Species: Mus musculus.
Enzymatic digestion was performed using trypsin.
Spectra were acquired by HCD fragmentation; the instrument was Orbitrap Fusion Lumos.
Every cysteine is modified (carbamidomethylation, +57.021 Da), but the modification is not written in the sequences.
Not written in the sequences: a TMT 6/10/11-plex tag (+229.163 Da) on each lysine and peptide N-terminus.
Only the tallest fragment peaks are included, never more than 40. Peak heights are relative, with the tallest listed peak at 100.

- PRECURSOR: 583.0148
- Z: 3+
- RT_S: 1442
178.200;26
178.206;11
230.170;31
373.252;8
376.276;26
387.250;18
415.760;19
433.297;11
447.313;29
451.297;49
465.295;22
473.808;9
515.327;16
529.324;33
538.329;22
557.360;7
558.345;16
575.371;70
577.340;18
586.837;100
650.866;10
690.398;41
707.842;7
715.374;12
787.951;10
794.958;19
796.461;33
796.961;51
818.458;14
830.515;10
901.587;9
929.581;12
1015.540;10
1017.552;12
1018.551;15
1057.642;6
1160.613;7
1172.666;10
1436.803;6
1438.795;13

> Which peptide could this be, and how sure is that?
KGEGVQN(+0.98)QAK
Conf.: 99%

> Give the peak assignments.
230.170  cleaved tag
376.276  y1
387.250  b3++
415.760  b4++
447.313  y2
465.295  b5++
529.324  b6++
557.360  y3-H2O
558.345  y3-NH3
575.371  y3
577.340  prec-NH3+++
586.837  b7++
650.866  b8++
690.398  y4
818.458  y5
830.515  b4
901.587  a5
929.581  b5
1057.642  b6
1160.613  y9
1172.666  b7

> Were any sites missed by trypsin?
Yes; the enzyme missed 1, after K1.

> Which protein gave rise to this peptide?
Ribosome-binding protein 1 (Rrbp1, Q99PL5), residues 370 to 379.

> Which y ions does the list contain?
y1, y2, y3, y4, y5 and y9.

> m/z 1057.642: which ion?
The m/z 1057.642 peak is b6, meaning the first 6 residues (KGEGVQ), charge 1+.